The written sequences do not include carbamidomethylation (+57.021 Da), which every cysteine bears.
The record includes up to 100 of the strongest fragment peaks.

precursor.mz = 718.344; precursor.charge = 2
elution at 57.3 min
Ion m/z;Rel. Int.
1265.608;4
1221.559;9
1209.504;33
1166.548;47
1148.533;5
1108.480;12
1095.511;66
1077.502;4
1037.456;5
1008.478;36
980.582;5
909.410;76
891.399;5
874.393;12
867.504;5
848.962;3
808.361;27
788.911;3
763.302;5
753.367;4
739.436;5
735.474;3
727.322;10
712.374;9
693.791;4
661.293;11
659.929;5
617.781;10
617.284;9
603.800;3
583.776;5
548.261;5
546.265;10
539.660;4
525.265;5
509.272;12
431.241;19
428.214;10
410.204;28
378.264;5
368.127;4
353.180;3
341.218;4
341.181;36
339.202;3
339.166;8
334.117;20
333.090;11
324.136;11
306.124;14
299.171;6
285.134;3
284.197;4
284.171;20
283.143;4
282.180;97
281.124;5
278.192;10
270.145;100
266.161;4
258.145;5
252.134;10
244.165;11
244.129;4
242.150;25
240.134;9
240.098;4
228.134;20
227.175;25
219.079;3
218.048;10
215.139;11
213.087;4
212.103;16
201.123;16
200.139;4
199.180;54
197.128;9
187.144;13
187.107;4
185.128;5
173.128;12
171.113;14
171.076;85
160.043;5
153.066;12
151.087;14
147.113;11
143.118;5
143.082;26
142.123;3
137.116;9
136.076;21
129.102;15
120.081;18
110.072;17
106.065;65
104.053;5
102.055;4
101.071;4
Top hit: [Acetyl]-GAVASVTFDDFHK - very strong, 99%
Elemental formula: C65H94N16O21 | Bonds covered: 11 of 12 | Organism: Homo sapiens | Precursor neutral mass: 1434.673 Da | Residues whose order the peaks leave open: G1-A2
Peak assignments: 110.072 [H immonium] | 120.081 [F immonium] | 129.102 [y1-H2O] | 143.082 [a2] | 143.118 [internal AV-CO] | 147.113 [y1] | 153.066 [b2-H2O] | 171.076 [b2] | 171.113 [internal AV] | 173.128 [internal VT-CO] | 187.107 [internal SV] | 201.123 [internal VT] | 240.134 [internal VAS-H2O] | 242.150 [a3] | 252.134 [b3-H2O] | 258.145 [internal VAS] | 266.161 [y2-H2O] | 270.145 [b3] | 284.171 [y2] | 285.134 [internal FH] | 341.181 [b4] | 410.204 [b5-H2O] | 428.214 [b5] | 431.241 [y3] | 509.272 [b6-H2O] | 546.265 [y4] | 548.261 [y9++] | 583.776 [y10++] | 661.293 [y5] | 808.361 [y6] | 891.399 [y7-H2O] | 909.410 [y7] | 1008.478 [y8] | 1077.502 [y9-H2O] | 1095.511 [y9] | 1148.533 [y10-H2O] | 1166.548 [y10] | 1265.608 [y11]

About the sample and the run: The sample was prepared from Homo sapiens. Sample conditions: strain: A549; material: cells; treatment: TNF-alpha; extract: FLAG-TNF receptor complex pull-down, in-gel digestion; method: SILAC labelling; fraction: 3. Digested with trypsin. Fragmentation was done with HCD.